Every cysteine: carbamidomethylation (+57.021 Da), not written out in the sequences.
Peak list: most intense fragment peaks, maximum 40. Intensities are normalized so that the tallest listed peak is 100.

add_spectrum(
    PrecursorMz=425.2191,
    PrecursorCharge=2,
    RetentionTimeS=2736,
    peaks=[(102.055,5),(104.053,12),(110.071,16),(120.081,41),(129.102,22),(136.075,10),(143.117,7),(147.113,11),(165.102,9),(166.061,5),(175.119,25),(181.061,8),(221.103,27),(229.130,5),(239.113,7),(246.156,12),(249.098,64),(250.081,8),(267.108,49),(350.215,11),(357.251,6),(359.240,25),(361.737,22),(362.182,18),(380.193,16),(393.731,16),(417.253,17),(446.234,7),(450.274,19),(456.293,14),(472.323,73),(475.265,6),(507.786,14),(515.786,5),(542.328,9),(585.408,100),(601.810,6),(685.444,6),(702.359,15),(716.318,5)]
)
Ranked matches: {"FCNAPLK": "90%"}
Formula: C38H60N10O10S
Calculated mass: 848.4215 Da
Precursor mass error: +2.6 ppm
Bond coverage: 4 of 6
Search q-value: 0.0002
Residues whose order the peaks leave open: N3-A4, P5-L6
Fragment assignments: 147.11 is y1, 357.25 is y3, 542.33 is y5, 702.36 is y6, 129.10 is y1-H2O, 120.08 is imm(F)

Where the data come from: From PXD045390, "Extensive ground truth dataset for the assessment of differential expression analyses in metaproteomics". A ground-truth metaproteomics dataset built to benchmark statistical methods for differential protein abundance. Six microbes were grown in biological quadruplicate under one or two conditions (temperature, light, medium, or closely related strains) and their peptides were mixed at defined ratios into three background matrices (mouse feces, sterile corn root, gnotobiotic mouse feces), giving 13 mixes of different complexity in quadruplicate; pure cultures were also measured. The digesting enzyme was trypsin. Instrument and fragmentation method: Orbitrap Exploris 480, HCD.